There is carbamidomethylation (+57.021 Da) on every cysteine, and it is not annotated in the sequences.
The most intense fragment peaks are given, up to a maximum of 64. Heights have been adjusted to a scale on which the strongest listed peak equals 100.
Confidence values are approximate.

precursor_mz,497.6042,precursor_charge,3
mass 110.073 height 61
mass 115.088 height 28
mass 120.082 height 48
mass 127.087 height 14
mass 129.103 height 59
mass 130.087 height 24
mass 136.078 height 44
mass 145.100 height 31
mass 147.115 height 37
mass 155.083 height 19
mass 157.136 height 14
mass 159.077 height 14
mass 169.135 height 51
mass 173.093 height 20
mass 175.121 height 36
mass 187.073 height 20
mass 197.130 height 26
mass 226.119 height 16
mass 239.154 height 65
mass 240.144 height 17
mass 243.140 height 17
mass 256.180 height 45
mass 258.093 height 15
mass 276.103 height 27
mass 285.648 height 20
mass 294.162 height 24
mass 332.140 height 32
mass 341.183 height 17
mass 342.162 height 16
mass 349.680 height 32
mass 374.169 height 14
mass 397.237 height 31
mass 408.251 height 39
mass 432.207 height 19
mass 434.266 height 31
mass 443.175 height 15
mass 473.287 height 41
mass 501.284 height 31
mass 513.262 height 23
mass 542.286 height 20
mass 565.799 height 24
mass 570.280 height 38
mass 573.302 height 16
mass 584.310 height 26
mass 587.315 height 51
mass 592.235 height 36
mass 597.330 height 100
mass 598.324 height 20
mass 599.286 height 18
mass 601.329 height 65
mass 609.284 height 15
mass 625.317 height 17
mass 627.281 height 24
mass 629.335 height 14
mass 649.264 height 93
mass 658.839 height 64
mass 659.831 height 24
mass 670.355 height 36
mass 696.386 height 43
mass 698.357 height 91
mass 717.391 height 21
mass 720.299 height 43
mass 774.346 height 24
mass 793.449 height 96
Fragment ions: no ion series assigned
Match: not identified
Observed mass: 1489.791 Da

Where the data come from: Species of origin: Homo sapiens. Human proximal tubular HK-2 cells were exposed to sodium oxalate (with sodium selenite also studied) to investigate oxalate-induced injury and ferroptosis by label-free proteomics. These runs hold untreated HK-2 cells and sodium oxalate-treated cells, three replicates each. Experimental condition: strain: HK-2; material: cells. The protease used was trypsin. For these measurements the instrument was Q Exactive and fragmentation was done by HCD.